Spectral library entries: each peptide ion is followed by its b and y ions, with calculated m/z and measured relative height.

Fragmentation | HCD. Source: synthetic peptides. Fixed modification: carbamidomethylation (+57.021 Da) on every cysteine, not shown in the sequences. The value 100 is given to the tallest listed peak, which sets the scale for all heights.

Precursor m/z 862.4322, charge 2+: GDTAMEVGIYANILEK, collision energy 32
147.1128	37	y1+
274.1034	49	b3+
276.1554	31	y2+
345.1405	47	b4+
389.2395	51	y3+
476.1810	15	b5+
502.3235	25	y4+
605.2236	26	b6+
616.3665	30	y5+
687.4036	41	y6+
850.4669	76	y7+
963.5510	20	y8+
1020.5724	100	y9+
1119.6409	56	y10+
1248.6835	19	y11+

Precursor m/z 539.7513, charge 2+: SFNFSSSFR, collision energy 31
175.1190	6	y1+
235.1077	33	b2+
322.1874	3	y2+
349.1506	19	b3+
365.6796	2	y6++
409.2194	6	y3+
496.2514	29	y4+
583.2834	81	y5+
730.3519	56	y6+
844.3948	100	y7+
991.4632	1	y8+

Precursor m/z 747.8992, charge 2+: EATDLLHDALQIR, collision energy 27
175.1190	34	y1+
288.2030	31	y2+
426.7379	18	y7++
483.2800	12	y8++
530.2457	18	b5+
539.8220	25	y9++
597.3355	12	y10++
600.3828	15	y5+
647.8593	31	y11++
715.4097	55	y6+
780.3887	13	b7+
852.4686	100	y7+
965.5527	42	y8+
1078.6367	16	y9+

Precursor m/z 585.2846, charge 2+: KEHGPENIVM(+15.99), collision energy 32
166.0532	100	y1+
258.1448	3	b2+
265.1216	58	y2+
339.6639	1	b6++
378.2057	2	y3+
395.2037	14	b3+
396.6854	34	b7++
452.2252	8	b4+
453.2274	63	b8++
492.2487	1	y4+
502.7616	16	b9++
549.2780	1	b5+
678.3206	6	b6+
718.3440	2	y6+
792.3635	33	b7+
905.4476	49	b8+
912.4244	3	y8+
1004.5160	31	b9+
1041.4669	1	y9+

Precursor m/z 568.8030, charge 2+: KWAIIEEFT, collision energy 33
120.0655	86	y1+
267.1339	97	y2+
315.1815	8	b2+
371.2183	18	b6++
386.2187	12	b3+
396.1765	2	y3+
435.7396	2	b7++
499.3027	40	b4+
525.2191	4	y4+
612.3868	44	b5+
638.3032	3	y5+
741.4294	41	b6+
870.4720	100	b7+
1017.5404	16	b8+

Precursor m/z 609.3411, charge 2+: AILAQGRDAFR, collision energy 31
175.1190	62	y1+
185.1284	55	b2+
298.2125	33	b3+
322.1874	3	y2+
369.2496	11	b4+
393.2245	100	y3+
425.2199	6	y7++
460.7385	4	y8++
508.2514	10	y4+
517.2805	21	y9++
573.8226	3	y10++
710.4308	3	b7+
825.4577	97	b8+
896.4948	9	b9+
920.4697	4	y8+
1033.5537	8	y9+
1043.5632	40	b10+

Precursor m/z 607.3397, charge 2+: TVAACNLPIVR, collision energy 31
175.1190	14	y1+
201.1234	54	b2+
272.1605	29	b3+
274.1874	4	y2+
343.1976	6	b4+
387.2714	2	y3+
436.2446	11	y7++
471.7631	2	y8++
484.3242	64	y4+
503.2282	1	b5+
507.2817	2	y9++
556.8159	1	y10++
597.4083	17	y5+
617.2712	1	b6+
711.4512	36	y6+
730.3552	2	b7+
871.4818	52	y7+
942.5189	46	y8+
1013.5561	100	y9+

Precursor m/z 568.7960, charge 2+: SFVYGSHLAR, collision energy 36
175.1190	14	y1+
235.1077	100	b2+
246.1561	8	y2+
292.1692	4	y5++
320.6799	8	y6++
334.1761	12	b3+
359.2401	8	y3+
402.2116	21	y7++
451.7458	5	y8++
496.2990	9	y4+
525.2800	1	y9++
583.3311	12	y5+
640.3525	72	y6+
778.3519	1	b7+
803.4158	96	y7+
891.4359	1	b8+
902.4843	36	y8+
1049.5527	1	y9+

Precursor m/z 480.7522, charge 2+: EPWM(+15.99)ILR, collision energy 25
175.1190	69	y1+
227.1026	1	b2+
288.2030	95	y2+
367.7045	100	y5++
401.2871	91	y3+
416.2309	34	y6++
548.3225	67	y4+
734.4018	71	y5+

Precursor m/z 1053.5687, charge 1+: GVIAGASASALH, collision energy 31
156.0768	100	y1+
269.1608	51	y2+
270.1812	22	b3+
340.1979	37	y3+
341.2183	15	b4+
398.2398	13	b5+
427.2299	71	y4+
469.2769	35	b6+
498.2671	39	y5+
556.3090	25	b7+
585.2991	57	y6+
627.3461	30	b8+
656.3362	21	y7+
713.3577	51	y8+
714.3781	28	b9+
784.3948	38	y9+
785.4152	34	b10+
897.4789	22	y10+
898.4993	26	b11+

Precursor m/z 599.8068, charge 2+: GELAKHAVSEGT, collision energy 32
120.0655	26	y1+
177.0870	38	y2+
187.0713	68	b2+
300.1554	48	b3+
306.1296	11	y3+
318.6768	7	b6++
354.1954	21	b7++
371.1925	21	b4+
393.1616	27	y4+
403.7296	20	b8++
414.7141	2	y8++
447.2456	41	b9++
450.2327	9	y9++
492.2300	5	y5+
499.2875	4	b5+
506.7747	37	y10++
511.7669	50	b10++
540.2776	49	b11++
563.2672	3	y6+
571.2960	3	y11++
636.3464	10	b6+
700.3260	19	y7+
707.3835	60	b7+
806.4519	100	b8+
828.4210	23	y8+
893.4839	35	b9+
899.4581	30	y9+
1012.5422	14	y10+
1022.5266	19	b10+
1079.5480	8	b11+

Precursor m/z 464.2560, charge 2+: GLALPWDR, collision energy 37
171.1128	72	b2+
175.1190	33	y1+
242.1499	50	b3+
287.1426	21	y4++
290.1459	7	y2+
343.6847	1	y5++
476.2252	13	y3+
573.2780	100	y4+
686.3621	11	y5+
757.3992	25	y6+

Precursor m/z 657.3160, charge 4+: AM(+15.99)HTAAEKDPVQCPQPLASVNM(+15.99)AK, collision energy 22
147.1128	1	y1+
289.6520	1	y5++
333.1680	3	y6++
365.1853	1	y3+
368.6866	5	y7++
432.5398	2	b12+++
457.1864	1	b4+
473.7549	69	y9++
479.2282	11	y4+
485.8834	8	b13+++
486.2162	11	b9++
528.2235	1	b5+
560.9205	44	b15+++
578.2966	12	y5+
584.2768	10	b11++
586.3106	10	y11++
593.2714	15	b16+++
599.2606	2	b6+
630.9661	8	b17+++
648.3061	43	b12++
654.6451	6	b18+++
665.3287	38	y6+
666.3259	13	y12++
728.3214	76	b13++
736.3658	65	y7+
776.8478	3	b14++
827.3837	5	b23+++
840.8771	100	b15++
849.4499	6	y8+
945.9455	5	b17++
946.5026	54	y9+
981.4641	3	b18++